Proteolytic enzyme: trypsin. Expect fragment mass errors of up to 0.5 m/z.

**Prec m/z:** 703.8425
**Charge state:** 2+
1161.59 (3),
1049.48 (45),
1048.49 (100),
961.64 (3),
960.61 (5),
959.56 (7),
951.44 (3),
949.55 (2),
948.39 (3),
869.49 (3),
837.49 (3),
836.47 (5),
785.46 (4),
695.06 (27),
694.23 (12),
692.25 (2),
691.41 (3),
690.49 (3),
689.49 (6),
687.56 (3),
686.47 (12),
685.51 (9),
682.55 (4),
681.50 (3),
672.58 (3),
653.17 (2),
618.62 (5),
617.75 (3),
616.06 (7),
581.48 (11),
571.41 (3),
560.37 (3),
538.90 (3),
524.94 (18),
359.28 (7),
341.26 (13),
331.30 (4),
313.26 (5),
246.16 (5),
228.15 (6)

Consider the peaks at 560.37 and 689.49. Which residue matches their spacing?
A residue mass of 129.04, that of glutamate (E), matches the observed gap of 129.12.

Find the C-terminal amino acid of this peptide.
K, lysine.

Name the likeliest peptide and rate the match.
TGSLPDFEENLGK (near certain)

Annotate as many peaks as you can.
ion	m/z
b3-18	228.15
b3	246.16
a4	331.30
b4-18	341.26
b4	359.28
y9^2	524.94
y5	560.37
b6	571.41
y10^2	581.48
y6	689.49
prec-18^2	695.06
y7	836.47
y7 isotope	837.49
y8	951.44
y9	1048.49
y9 isotope	1049.48
y10	1161.59

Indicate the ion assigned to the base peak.
m/z 1048.49 is due to y9, that is, the last 9 residues (PDFEENLGK), charge 1+.

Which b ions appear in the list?
b3, b4 and b6.

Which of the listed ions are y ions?
y5, y6, y7, y8, y9 and y10.

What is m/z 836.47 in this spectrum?
m/z 836.47: y7, the last 7 residues (FEENLGK), charge 1+.